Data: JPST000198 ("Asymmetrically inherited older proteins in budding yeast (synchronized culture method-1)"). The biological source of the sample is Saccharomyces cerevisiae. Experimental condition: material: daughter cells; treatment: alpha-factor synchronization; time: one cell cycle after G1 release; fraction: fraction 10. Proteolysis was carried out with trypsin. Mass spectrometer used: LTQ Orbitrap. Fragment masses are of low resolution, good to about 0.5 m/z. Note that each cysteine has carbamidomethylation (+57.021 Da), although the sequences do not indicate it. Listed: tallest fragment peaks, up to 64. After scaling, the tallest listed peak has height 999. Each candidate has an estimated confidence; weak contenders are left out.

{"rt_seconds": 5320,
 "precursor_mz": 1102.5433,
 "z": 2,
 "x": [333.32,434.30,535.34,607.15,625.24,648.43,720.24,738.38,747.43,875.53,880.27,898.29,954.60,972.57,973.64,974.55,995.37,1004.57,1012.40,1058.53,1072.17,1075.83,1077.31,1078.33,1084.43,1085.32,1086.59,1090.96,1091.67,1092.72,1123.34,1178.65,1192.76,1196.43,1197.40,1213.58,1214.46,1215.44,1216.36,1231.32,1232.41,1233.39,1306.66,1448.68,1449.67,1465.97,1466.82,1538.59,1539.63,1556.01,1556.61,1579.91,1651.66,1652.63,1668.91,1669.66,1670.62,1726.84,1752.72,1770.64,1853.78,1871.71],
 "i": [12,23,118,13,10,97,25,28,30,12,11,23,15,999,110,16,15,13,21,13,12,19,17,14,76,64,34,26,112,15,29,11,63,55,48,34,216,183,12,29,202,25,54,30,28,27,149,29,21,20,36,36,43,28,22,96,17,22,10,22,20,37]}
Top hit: SCTEFICNTLPQVITTSAR(+6.02) [90%]
Chemical formula: C86[13C]6H152N26O32S2 | Monoisotopic mass: 2203.0709 Da | Error: +0.5 ppm | Matched intensity: 16% | Protein's organism: Saccharomyces cerevisiae | Order not fixed by the main ion series: S1-E4, L10-R19
What each peak is: 625.24 is b5 | 720.24 is b6-H2O | 738.38 is b6 | 898.29 is b7 | 995.37 is b8-NH3 | 1012.40 is b8 | 1091.67 is y10 | 1092.72 is y10 M+1 | 1192.76 is y11 | 1448.68 is y13-H2O | 1449.67 is y13-H2O M+1 | 1466.82 is y13 | 1579.91 is y14 | 1726.84 is y15